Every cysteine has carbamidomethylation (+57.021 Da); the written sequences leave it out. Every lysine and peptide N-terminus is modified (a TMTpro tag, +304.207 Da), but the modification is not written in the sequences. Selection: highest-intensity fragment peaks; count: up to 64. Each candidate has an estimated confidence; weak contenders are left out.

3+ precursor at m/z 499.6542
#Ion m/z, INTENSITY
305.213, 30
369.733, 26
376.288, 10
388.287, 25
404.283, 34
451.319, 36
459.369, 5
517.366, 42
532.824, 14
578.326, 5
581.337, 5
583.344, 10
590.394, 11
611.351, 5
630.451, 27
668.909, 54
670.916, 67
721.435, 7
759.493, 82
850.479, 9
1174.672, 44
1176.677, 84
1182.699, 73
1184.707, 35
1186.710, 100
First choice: VLLEMRK
Posterior probability: 95%
Mods: only the fixed ones | Formula: C55[13C]14H123N13[15N]4O16S | Error: +0.1 ppm | Explained intensity: 37% | Bond coverage: 5 of 6 | Protein match: Tyrosine-protein phosphatase non-receptor type 1 (PTPN1, P18031) | Organism: Homo sapiens | Measured neutral mass: 1495.941 Da | Residues the ladder does not order: M5-R6
Labelled peaks:
305.213 → intact tag
369.733 → y3^2
376.288 → a1
404.283 → b1
451.319 → y1
517.366 → b2
590.394 → y2-NH3
630.451 → b3
721.435 → y3-NH3
759.493 → b4
850.479 → y4-NH3

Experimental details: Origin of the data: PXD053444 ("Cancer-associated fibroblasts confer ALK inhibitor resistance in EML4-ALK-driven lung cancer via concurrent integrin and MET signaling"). Organism(s): Homo sapiens. Urea lysis, reduction/alkylation, Lys-C digestion, TMTpro 16-plex labelling, pooling, high-pH reversed-phase fractionation into 24 concatenated fractions; nanoLC C18 120-min gradient, Q Exactive HF-X, top-20 DDA. Experimental condition: run type: fraction series; extract: whole proteome (no phospho-enrichment); tmt channels: vehicle (DMSO) or ALK inhibitor (AL1), monoculture or coculture with fibroblasts, 4 replicates each; fraction: 03.